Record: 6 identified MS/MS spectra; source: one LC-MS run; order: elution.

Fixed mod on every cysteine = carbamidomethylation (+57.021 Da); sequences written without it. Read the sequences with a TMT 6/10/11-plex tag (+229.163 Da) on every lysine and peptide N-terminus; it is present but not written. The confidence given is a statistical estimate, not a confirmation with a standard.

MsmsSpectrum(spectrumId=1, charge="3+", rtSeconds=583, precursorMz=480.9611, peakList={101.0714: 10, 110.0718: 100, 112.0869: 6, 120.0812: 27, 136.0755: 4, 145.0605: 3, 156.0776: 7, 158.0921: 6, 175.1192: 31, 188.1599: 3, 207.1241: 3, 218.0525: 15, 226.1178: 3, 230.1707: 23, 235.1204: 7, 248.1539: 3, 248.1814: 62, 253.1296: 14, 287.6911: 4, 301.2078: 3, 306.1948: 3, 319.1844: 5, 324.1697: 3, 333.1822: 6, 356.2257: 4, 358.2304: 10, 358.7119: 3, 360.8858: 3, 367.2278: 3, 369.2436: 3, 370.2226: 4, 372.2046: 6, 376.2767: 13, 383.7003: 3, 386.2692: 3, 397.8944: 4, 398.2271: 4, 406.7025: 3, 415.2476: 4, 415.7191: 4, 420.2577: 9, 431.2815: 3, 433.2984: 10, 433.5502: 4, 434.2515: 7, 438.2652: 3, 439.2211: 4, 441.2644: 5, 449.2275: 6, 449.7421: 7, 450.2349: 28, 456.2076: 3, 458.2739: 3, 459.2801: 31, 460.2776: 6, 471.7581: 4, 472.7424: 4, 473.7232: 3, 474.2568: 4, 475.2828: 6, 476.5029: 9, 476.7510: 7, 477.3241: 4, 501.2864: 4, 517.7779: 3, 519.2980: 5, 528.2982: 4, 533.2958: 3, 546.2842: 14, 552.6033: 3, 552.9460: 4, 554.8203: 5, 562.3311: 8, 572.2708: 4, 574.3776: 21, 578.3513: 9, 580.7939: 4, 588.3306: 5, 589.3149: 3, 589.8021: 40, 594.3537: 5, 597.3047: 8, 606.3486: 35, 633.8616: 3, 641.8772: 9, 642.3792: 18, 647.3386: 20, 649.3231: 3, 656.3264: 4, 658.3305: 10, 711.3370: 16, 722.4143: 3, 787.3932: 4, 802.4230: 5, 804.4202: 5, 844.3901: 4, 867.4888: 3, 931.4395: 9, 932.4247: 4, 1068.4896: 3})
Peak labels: 101.0714 immonium Q, 112.0869 immonium R-NH3, 230.1707 tag ion, 287.6911 y3(2+), 306.1948 b3(2+), 370.2226 b4(2+), 376.2767 y1, 386.2692 b1, 434.2515 b5(2+), 475.2828 precursor-NH3(3+), 477.3241 y2, 519.2980 y7-H2O(2+), 528.2982 y7(2+), 533.2958 b7(2+), 574.3776 y3, 594.3537 b3-NH3, 722.4143 b4-NH3, 867.4888 b5
Proposed sequence: RPQQQPTK 90%
Molecular formula: C57[13C]8H111N17[15N]2O17 | Calculated monoisotopic mass: 1439.8614 Da | Precursor error: +0.0 ppm | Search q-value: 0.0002 | Protein: Thioredoxin-related transmembrane protein 1 (Tmx1, A0A8I6A1Z5) | Position in protein: 283-290

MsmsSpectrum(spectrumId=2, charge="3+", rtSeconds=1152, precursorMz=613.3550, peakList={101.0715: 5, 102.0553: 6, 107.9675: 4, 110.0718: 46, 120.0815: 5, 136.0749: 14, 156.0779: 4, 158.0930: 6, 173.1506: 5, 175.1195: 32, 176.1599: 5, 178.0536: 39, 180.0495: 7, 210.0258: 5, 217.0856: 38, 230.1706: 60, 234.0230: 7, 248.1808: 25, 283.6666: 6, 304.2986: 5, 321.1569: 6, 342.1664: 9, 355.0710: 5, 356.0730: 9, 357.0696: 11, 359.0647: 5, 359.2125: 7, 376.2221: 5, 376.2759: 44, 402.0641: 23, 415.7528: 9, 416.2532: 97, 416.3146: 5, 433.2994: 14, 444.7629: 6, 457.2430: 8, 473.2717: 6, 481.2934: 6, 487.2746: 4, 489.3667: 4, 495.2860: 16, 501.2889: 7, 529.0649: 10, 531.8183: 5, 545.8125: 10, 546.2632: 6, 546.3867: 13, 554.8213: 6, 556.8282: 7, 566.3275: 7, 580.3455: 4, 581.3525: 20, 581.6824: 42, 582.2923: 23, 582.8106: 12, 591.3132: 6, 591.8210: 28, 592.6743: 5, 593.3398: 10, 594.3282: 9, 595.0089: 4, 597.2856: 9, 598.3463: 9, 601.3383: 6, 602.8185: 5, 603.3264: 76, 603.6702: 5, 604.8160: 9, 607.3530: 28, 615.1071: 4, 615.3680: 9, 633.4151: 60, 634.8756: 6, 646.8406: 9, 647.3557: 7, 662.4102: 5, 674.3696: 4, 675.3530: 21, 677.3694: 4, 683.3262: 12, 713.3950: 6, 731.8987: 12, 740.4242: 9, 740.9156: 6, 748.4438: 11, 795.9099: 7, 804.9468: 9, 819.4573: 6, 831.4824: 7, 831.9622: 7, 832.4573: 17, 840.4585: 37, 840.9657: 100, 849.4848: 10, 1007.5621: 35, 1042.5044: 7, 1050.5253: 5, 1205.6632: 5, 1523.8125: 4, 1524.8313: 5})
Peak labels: 102.0553 immonium E, 230.1706 tag ion, 359.2125 b1, 376.2759 y1, 416.2532 b3(2+), 444.7629 b4(2+), 489.3667 y2, 495.2860 b5(2+), 545.8125 b6(2+), 546.3867 y3, 594.3282 b7-H2O(2+), 603.3264 b7(2+), 607.3530 precursor-H2O(3+), 633.4151 y4, 646.8406 b8(2+), 675.3530 b9(2+), 731.8987 b10(2+), 740.4242 y10(2+), 748.4438 y5, 831.4824 b3, 832.4573 y6-NH3, 849.4848 y6, 1007.5621 y8, 1205.6632 b7
Proposed sequence: EKDGTTDSGIK 99%
Molecular formula: C70[13C]12H139N16[15N]3O27 | Calculated monoisotopic mass: 1837.0401 Da | Precursor error: +1.6 ppm | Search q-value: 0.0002 | Protein: Pre-mRNA-splicing factor RBM22 (Rbm22, Q4V7D7) | Position in protein: 314-324

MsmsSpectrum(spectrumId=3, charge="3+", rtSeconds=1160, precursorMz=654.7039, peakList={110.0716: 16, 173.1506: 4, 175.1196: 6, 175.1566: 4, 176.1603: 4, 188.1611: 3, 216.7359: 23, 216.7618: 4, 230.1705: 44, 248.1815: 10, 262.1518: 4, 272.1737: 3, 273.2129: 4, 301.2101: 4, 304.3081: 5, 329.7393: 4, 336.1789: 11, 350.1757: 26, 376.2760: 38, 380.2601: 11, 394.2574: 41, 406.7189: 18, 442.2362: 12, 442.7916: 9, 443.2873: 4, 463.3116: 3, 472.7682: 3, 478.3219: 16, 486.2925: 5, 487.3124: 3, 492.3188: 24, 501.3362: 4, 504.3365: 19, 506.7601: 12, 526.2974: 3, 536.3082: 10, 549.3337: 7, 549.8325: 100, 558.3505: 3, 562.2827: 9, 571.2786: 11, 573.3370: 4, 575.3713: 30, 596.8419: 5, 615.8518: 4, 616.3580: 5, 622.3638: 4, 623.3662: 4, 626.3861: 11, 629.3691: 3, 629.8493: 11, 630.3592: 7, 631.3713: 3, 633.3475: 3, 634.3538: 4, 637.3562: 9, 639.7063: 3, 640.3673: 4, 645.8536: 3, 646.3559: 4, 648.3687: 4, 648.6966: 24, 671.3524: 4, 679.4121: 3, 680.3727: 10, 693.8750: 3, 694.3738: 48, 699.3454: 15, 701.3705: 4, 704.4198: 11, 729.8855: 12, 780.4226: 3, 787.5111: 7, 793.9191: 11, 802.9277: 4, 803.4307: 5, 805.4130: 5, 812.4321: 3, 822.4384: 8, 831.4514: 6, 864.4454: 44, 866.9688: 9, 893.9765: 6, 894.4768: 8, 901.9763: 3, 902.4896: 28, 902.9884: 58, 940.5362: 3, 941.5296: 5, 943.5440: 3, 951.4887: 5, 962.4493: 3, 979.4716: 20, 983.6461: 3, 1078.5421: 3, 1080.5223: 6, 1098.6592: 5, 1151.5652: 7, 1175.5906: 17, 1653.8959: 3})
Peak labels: 230.1705 tag ion, 273.2129 a1, 301.2101 b1, 329.7393 b2(2+), 376.2760 y1, 394.2574 b3(2+), 442.7916 b4(2+), 487.3124 y2-NH3, 492.3188 b5(2+), 504.3365 y2, 549.8325 b6(2+), 558.3505 y3-NH3, 575.3713 y3, 629.8493 b7(2+), 648.6966 precursor-H2O(3+), 694.3738 b8(2+), 704.4198 y4, 729.8855 b9(2+), 787.5111 b3, 793.9191 b10(2+), 822.4384 y10-H2O(2+), 831.4514 y10(2+), 864.4454 y5, 962.4493 y6-NH3, 979.4716 y6, 983.6461 b5, 1078.5421 y7, 1098.6592 b6, 1175.5906 y8
Proposed sequence: AKEPVDCEAQK 99%
Molecular formula: C76[13C]12H147N18[15N]3O26S | Calculated monoisotopic mass: 1961.0860 Da | Precursor error: +1.9 ppm | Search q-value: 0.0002 | Protein: Calsyntenin-3 (Clstn3, Q8R553) | Position in protein: 93-103
Further peaks fit a co-eluting peptide: MGGSHLAEEQGTCK, charge 3, m/z 655.00; its peaks: 536.3082 y2, 562.2827 b4, 637.3562 y3, 699.3454 b5, 812.4321 b6, 1080.5223 y7, 1151.5652 y8

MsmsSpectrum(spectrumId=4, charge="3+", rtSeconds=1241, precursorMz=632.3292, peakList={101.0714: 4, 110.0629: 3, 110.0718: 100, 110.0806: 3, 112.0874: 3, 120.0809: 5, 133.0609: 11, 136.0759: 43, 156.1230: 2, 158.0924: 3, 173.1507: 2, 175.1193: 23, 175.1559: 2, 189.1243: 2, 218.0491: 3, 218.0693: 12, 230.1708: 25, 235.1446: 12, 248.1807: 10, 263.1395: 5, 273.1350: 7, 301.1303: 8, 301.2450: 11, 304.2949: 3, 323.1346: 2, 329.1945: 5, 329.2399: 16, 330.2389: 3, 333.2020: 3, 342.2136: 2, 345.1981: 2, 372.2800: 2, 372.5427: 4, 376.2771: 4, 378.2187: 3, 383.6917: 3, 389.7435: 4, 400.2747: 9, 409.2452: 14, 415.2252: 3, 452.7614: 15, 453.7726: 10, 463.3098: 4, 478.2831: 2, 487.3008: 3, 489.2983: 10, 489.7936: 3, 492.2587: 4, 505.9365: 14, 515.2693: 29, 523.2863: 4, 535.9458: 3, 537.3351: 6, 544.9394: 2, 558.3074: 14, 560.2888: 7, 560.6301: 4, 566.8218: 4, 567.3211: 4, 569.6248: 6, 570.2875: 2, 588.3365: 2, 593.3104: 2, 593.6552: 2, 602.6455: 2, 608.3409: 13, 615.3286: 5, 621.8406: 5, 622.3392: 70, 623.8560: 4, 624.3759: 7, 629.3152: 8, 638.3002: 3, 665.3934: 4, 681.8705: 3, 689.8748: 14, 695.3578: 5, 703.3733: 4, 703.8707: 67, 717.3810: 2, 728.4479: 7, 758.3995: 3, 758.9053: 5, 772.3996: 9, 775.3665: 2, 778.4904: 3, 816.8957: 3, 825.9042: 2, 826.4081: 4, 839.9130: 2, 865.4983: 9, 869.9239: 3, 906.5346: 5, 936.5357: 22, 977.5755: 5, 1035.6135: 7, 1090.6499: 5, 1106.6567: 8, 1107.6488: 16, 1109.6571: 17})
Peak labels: 101.0714 immonium Q, 110.0718 immonium H, 136.0759 immonium Y, 189.1243 y2, 230.1708 tag ion, 345.1981 b1, 409.2452 b3(2+), 452.7614 b4(2+), 558.3074 b6(2+), 622.3392 b7(2+), 695.3578 b8-NH3(2+), 703.8707 b8(2+), 772.3996 b9(2+)
Proposed sequence: DKDSPNQYHYVA 95%
Molecular formula: C79[13C]8H129N19[15N]2O26 | Calculated monoisotopic mass: 1893.9627 Da | Precursor error: +1.6 ppm | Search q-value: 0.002 | Protein: Cullin-4A (Cul4a, B2RYJ3) | Position in protein: 748-759
Further peaks fit a co-eluting peptide: VAHQLQALR, charge 2, m/z 632.89; its peaks: 175.1193 y1, 400.2747 b2, 487.3008 y4, 537.3351 b3, 665.3934 b4, 728.4479 y6, 865.4983 y7, 906.5346 b6, 936.5357 y8, 977.5755 b7

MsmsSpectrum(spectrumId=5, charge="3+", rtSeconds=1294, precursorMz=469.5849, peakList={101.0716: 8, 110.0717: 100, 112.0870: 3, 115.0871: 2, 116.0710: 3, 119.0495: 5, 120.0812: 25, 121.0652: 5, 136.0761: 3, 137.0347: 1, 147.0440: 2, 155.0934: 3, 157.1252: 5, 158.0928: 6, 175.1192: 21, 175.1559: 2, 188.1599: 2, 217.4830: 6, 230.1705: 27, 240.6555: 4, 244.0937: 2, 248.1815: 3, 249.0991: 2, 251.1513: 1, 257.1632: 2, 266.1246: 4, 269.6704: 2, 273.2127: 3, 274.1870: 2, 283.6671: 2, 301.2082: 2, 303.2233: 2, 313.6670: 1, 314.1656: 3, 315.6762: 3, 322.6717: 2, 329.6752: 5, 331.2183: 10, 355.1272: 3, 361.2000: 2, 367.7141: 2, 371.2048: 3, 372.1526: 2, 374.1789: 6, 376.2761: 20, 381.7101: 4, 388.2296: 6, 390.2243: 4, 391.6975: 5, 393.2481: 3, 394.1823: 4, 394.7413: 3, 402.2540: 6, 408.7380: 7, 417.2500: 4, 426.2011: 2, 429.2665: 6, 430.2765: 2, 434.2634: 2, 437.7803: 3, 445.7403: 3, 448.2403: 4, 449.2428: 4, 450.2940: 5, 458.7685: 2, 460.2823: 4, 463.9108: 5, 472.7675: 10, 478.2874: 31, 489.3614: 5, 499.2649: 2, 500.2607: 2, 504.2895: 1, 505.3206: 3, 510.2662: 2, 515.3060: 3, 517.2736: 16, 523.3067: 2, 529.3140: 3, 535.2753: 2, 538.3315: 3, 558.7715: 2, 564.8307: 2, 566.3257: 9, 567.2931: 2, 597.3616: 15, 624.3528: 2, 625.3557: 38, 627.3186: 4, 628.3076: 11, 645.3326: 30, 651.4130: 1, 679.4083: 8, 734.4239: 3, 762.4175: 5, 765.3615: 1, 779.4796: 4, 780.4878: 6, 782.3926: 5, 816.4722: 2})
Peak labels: 101.0716 immonium Q, 110.0717 immonium H, 112.0870 immonium R-NH3, 120.0812 immonium F, 158.0928 y1-NH3, 175.1192 y1, 230.1705 tag ion, 244.0937 EN internal, 257.1632 y2-NH3, 266.1246 HQ internal, 274.1870 y2, 303.2233 a1, 314.1656 y5-H2O(2+), 331.2183 b1, 371.2048 y3-NH3, 372.1526 QEN internal, 381.7101 b4(2+), 388.2296 y3, 391.6975 y6(2+), 445.7403 b5(2+), 450.2940 a2, 463.9108 precursor-NH3(3+), 478.2874 b2, 499.2649 y4-H2O, 510.2662 b6(2+), 517.2736 y4, 558.7715 b7-NH3(2+), 597.3616 a3, 625.3557 b3, 627.3186 y5-H2O, 628.3076 y5-NH3, 645.3326 y5, 734.4239 a4, 762.4175 b4, 765.3615 y6-NH3, 782.3926 y6
Proposed sequence: TFFHQENVR 99%
Molecular formula: C61[13C]4H96N17[15N]O17 | Calculated monoisotopic mass: 1405.7305 Da | Precursor error: +1.7 ppm | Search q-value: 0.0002 | Protein: Large subunit GTPase 1 homolog (Lsg1, Q5BJT6) | Position in protein: 592-600

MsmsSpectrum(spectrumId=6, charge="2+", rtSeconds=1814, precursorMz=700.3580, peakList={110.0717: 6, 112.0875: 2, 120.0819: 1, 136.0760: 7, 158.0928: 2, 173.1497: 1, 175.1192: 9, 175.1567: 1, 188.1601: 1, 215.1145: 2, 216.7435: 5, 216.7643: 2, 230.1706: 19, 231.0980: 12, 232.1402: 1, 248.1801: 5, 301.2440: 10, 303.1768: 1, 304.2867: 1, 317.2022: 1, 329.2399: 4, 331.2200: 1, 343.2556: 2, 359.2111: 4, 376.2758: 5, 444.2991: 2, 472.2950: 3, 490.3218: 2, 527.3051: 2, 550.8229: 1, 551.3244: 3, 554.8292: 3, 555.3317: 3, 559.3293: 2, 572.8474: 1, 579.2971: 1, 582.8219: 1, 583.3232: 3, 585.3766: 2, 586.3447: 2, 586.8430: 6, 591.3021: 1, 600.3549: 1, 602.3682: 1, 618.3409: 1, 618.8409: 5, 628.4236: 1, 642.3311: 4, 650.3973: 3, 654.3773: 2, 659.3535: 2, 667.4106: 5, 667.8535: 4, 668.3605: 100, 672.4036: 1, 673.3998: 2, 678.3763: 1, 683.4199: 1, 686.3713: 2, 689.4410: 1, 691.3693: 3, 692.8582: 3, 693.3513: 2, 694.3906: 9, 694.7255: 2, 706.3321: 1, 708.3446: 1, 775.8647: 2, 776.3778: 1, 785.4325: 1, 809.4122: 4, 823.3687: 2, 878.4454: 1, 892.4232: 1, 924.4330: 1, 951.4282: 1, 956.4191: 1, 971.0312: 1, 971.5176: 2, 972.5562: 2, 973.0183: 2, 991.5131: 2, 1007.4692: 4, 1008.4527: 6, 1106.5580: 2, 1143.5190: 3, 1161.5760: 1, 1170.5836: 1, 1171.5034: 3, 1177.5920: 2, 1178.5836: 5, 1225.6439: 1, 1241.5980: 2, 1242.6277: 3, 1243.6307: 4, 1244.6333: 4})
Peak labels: 112.0875 immonium R-NH3, 136.0760 immonium Y, 158.0928 y1-NH3, 175.1192 y1, 215.1145 y2-NH3, 230.1706 tag ion, 232.1402 y2, 301.2440 a1, 329.2399 b1, 444.2991 y4, 527.3051 b3-CH4SO, 591.3021 b3, 642.3311 b4-CH4SO, 668.3605 precursor-CH4SO(2+), 694.3906 y6, 706.3321 b4, 809.4122 y7, 892.4232 b6-CH4SO, 924.4330 y8, 956.4191 b6
Proposed sequence: VM[+15.9949]DDYSVIGR 90%
Molecular formula: C57[13C]4H99N14[15N]O20S | Calculated monoisotopic mass: 1398.7016 Da | Precursor error: -0.1 ppm | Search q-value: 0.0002 | Protein: Selenocysteine-specific elongation factor (Eefsec, A0A8I6AN39) | Position in protein: 469-478

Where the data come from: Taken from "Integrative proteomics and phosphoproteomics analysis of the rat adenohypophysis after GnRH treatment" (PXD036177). Origin (species): Rattus norvegicus. Enzymatic digestion was performed using trypsin. Mass spectrometer Q Exactive HF, fragmentation HCD.